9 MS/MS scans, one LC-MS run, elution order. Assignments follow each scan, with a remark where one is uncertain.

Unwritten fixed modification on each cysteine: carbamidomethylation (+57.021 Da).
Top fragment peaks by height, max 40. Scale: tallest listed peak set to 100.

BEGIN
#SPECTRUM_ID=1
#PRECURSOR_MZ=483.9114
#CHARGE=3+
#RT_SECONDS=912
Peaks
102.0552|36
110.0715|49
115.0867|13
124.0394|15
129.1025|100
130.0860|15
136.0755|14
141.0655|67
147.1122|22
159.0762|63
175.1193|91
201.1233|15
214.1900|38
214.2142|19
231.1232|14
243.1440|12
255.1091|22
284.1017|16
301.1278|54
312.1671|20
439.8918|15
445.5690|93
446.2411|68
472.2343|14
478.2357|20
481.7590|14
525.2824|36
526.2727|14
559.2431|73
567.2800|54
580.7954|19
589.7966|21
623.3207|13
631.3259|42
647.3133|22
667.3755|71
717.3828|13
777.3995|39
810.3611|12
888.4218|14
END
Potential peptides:
  DRESAPPGPPRDR, firm
Chemical formula: C59H96N22O21
Calculated mass: 1448.7120 Da
Mass error: +0.2 ppm
Share of listed intensity explained: 43%
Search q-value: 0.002
Observed mass: 1448.712 Da
Fragment assignments: immonium E (102.0552), y1 (175.1193), b2-NH3 (255.1091), y5-NH3^2 (312.1671), y12^3 (445.5690), y3 (446.2411), p-NH3^3 (478.2357), y9^2 (481.7590), y10^2 (525.2824), y4-NH3 (526.2727), b5 (559.2431), b11^2 (580.7954), y11^2 (589.7966), y5-NH3 (623.3207), y7-NH3 (777.3995), b8 (810.3611)

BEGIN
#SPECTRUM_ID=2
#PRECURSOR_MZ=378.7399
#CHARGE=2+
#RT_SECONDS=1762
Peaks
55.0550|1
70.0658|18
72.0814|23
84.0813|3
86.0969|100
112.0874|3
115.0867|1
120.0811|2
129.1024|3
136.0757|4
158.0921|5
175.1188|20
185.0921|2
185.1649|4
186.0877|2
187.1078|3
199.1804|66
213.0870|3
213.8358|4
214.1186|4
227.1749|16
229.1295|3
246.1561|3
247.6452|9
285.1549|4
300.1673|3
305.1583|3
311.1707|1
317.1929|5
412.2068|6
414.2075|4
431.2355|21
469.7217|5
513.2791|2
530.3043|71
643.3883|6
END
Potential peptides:
  LIVNAAR, firm
Chemical formula: C33H61N11O9
Calculated mass: 755.4654 Da
Mass error: -0.2 ppm
Share of listed intensity explained: 84%
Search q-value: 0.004
Observed mass: 755.465 Da
Fragment assignments: immonium V (72.0814), immonium L/I (86.0969), immonium R-NH3 (112.0874), y1-NH3 (158.0921), y1 (175.1188), int(NA) (186.0877), a2 (199.1804), int(VN) (214.1186), b2 (227.1749), y2-NH3 (229.1295), y2 (246.1561), int(VNA) (285.1549), y3-NH3 (300.1673), y3 (317.1929), y4-NH3 (414.2075), y4 (431.2355), y5-NH3 (513.2791), y5 (530.3043), y6 (643.3883)

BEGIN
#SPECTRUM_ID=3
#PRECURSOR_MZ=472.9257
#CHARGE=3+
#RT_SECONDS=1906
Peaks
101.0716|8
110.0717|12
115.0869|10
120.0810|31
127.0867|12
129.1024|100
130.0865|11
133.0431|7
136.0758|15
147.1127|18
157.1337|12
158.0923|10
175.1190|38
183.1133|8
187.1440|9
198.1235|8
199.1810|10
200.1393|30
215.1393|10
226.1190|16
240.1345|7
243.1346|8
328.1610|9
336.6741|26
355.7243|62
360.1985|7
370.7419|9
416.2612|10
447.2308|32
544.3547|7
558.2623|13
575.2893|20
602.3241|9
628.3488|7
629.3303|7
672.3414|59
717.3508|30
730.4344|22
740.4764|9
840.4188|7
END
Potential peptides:
  QKELFVPQSGQR, good
Chemical formula: C62H101N19O19
Calculated mass: 1415.7521 Da
Mass error: +2.2 ppm
Share of listed intensity explained: 37%
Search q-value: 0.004
Observed mass: 1415.755 Da
Fragment assignments: a1 (101.0716), b2-H2O^2 (120.0810), y1-NH3 (158.0923), y1 (175.1190), b2-NH3 (240.1345), y6-NH3^2 (328.1610), y6^2 (336.6741), y3 (360.1985), y4 (447.2308), y5-NH3 (558.2623), y5 (575.2893), b5-H2O (628.3488), b5-NH3 (629.3303), y6 (672.3414)

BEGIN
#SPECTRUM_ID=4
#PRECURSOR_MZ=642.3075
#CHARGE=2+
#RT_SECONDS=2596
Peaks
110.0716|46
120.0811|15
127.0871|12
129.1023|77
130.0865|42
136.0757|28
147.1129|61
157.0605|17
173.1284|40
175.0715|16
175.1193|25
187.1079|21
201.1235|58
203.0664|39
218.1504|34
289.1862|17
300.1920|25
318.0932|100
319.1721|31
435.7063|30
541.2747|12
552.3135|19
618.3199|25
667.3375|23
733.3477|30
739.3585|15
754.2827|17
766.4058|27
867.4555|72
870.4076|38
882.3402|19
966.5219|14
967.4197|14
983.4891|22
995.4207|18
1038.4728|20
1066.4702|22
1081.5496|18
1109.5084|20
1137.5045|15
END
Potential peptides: no confident match
Observed mass: 1282.600 Da

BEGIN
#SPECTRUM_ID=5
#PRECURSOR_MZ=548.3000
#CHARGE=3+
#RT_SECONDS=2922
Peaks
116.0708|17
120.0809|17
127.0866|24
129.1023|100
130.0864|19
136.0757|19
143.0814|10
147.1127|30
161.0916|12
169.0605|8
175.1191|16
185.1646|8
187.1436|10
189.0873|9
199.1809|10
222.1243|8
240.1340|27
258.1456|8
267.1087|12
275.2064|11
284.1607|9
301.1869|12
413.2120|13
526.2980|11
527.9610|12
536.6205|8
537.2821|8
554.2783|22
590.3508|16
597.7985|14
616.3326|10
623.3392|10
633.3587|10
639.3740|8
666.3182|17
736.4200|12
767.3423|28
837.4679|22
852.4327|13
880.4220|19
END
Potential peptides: no reliable match
Observed mass: 1641.878 Da

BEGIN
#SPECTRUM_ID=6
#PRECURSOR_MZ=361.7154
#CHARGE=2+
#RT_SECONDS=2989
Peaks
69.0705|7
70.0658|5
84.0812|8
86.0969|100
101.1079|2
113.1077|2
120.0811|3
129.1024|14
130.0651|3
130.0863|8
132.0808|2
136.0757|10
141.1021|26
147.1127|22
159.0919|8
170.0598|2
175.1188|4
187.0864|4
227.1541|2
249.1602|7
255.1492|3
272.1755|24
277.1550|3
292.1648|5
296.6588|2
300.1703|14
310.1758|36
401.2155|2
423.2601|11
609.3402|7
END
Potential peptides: unassigned
Observed mass: 721.416 Da

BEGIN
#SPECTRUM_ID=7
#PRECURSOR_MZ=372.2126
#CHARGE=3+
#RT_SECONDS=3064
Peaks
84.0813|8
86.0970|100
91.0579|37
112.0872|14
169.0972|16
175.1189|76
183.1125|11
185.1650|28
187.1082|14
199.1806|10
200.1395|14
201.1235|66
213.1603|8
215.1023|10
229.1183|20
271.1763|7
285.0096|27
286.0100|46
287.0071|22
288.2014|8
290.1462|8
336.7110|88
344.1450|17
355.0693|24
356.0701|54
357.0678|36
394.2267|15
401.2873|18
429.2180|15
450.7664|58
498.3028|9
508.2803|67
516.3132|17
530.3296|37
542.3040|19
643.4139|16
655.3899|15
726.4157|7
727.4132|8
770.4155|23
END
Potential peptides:
  VDLDLIRDR, firm
Chemical formula: C47H83N15O16
Calculated mass: 1113.6142 Da
Mass error: +1.6 ppm
Share of listed intensity explained: 58%
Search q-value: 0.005
Observed mass: 1113.616 Da
Fragment assignments: immonium L/I (86.0970), immonium R-NH3 (112.0872), y1 (175.1189), a2 (187.1082), int(DL-CO) (201.1235), b2 (215.1023), int(DL) (229.1183), y2 (290.1462), y5^2 (336.7110), int(DLD) (344.1450), y6^2 (394.2267), y3-NH3 (429.2180), y7^2 (450.7664), int(DLIR) (498.3028), y8^2 (508.2803), y4-NH3 (542.3040), y5-NH3 (655.3899), y6-NH3 (770.4155)

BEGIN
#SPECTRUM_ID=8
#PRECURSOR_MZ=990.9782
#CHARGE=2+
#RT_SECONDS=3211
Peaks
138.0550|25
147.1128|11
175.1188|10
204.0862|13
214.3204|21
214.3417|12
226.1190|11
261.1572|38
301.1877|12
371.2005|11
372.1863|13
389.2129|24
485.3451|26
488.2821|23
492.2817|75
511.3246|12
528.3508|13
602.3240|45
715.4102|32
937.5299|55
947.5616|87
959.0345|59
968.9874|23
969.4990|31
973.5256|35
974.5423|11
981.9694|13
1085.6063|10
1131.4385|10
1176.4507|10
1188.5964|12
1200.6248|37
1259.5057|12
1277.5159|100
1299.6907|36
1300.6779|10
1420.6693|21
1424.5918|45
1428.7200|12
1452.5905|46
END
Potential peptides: unassigned
Observed mass: 1979.942 Da

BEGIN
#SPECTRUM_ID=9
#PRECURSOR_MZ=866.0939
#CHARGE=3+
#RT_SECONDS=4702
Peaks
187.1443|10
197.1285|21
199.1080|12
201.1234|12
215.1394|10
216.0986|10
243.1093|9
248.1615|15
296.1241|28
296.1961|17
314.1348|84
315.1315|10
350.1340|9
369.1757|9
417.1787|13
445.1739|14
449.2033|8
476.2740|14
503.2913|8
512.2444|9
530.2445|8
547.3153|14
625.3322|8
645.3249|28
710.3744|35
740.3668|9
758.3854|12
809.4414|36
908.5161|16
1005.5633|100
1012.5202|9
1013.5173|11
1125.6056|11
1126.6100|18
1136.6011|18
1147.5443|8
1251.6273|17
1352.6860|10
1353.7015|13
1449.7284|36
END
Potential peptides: no reliable match
Observed mass: 2595.260 Da

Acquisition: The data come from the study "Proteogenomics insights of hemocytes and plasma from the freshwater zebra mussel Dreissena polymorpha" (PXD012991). The sample material stems from Dreissena polymorpha. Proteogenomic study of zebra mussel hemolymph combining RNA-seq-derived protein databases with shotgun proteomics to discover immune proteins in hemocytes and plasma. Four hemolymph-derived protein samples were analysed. Digestion protease: trypsin. Mass spectrometer: Q Exactive.